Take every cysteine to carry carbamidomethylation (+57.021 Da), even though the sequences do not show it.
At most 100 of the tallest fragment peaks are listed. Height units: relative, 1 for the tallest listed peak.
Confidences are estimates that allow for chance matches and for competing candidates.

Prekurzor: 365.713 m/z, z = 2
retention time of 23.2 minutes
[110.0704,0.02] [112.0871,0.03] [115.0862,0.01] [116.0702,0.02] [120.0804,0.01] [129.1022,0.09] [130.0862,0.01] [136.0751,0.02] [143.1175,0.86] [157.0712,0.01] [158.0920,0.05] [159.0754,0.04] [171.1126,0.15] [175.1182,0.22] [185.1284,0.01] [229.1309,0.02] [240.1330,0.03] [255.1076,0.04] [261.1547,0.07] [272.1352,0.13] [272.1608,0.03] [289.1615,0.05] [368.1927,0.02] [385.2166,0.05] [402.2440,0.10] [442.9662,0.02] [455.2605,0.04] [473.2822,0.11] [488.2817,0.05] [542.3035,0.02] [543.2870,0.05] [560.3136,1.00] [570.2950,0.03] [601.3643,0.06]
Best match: AVSALNR
Assignment confidence: 99%
Mods: none; Molecular formula: C30H55N11O10; Monoisotopic mass: 729.4133 Da; Intensity explained: 84%; Neutral mass: 729.411 Da; Order taken from the database: A1-V2
Labelled peaks:
560.3136  y5
143.1175  a2
175.1182  y1
171.1126  b2
272.1352  y2-17
473.2822  y4
402.2440  y3
543.2870  y5-17
385.2166  y3-17
158.0920  y1-17
289.1615  y2
159.0754  int SA
112.0871  R-17 immonium
240.1330  b3-18
272.1608  int SAL
542.3035  y5-18
185.1284  int AL

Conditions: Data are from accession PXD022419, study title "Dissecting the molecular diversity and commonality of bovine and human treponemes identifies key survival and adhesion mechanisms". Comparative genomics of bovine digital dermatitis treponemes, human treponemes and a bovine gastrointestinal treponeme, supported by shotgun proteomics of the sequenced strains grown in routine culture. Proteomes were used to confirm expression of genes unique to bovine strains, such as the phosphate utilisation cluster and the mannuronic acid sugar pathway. Sample conditions: material: cell pellet. Proteins were cut into peptides with trypsin. The spectra were recorded on Q Exactive.